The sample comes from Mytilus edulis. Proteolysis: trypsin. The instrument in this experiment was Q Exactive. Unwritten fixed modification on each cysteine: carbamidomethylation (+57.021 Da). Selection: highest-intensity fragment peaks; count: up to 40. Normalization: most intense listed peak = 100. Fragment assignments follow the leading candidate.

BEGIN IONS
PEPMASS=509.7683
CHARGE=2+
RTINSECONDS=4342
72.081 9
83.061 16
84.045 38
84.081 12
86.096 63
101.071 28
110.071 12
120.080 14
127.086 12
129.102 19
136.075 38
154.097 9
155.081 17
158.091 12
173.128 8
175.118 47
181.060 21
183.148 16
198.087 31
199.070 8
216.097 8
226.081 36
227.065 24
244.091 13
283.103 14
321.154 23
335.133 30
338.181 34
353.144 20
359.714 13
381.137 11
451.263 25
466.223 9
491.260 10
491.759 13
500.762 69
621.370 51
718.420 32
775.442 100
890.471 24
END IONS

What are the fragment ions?
* 175.118 = y1
* 338.181 = y2
* 451.263 = y3
* 621.370 = y5
* 718.420 = y6
* 359.714 = y6^2
* 775.442 = y7
* 890.471 = y8
* 244.091 = b2
* 158.091 = y1-NH3
* 321.154 = y2-NH3
* 491.260 = y4-NH3
* 226.081 = b2-H2O
* 227.065 = b2-NH3
* 283.103 = b3-H2O
* 381.137 = b4-NH3
* 101.071 = a1
* 216.097 = a2
* 500.762 = parent-H2O^2
* 127.086 = int GP-CO
* 155.081 = int GP
* 84.045 = Imm-Q-NH3
* 86.096 = Imm-L/I
* 136.075 = Imm-Y

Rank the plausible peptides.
{"QDGPLGLYR": "99%"}

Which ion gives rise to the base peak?
The peak at m/z 775.442 comes from y7, that is, the last 7 residues (GPLGLYR), charge 1+.

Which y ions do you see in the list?
y1, y2, y3, y5, y6, y7 and y8.

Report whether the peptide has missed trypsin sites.
None.